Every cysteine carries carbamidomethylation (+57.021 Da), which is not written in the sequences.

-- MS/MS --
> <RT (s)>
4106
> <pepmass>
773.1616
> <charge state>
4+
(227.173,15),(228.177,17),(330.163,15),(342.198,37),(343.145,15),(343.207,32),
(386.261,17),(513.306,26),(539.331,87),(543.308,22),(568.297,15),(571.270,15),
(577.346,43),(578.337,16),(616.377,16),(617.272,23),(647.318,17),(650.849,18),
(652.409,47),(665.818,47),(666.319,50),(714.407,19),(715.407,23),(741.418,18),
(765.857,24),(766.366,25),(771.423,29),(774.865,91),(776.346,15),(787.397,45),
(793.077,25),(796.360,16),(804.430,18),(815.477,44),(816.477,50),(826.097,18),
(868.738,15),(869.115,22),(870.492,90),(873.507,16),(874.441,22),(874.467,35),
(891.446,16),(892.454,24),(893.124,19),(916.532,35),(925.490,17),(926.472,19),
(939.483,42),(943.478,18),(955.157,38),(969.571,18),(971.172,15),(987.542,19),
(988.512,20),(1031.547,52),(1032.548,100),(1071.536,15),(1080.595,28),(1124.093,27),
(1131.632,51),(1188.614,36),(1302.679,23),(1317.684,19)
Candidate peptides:
#1 LLSTAEVESALVEHEAVAEAAVVGHPHPVK | 99%
Modified residues: none | Share of listed intensity explained: 25% | Cleavages seen: 15 of 29 | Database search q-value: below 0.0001 | Species: Homo sapiens | Measured neutral mass: 3088.617 Da | Order not shown by the fragments: S3-T4, E6-V7, A10-L11, V12-E13, H14-E15, A16-A18, E19-A21, P26-K30
Assigned peaks:
y8+ 870.492
y5+ 577.346
y28+++ 955.157
b24++ 1188.614
y17++ 874.467
y7+ 771.423
y21++ 1080.595
y22++ 1124.093
y26+++ 892.454
y25++ 1302.679
y19++ 988.512
b7+ 714.407
y15++ 741.418
y9+ 969.571
b18++ 925.490
b2+ 227.173

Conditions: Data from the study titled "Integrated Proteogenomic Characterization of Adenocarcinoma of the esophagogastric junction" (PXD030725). Species of origin: Homo sapiens. Experimental condition: material: esophagogastric junction tissue. Protein cleavage by trypsin. MS/MS acquired on autoflex.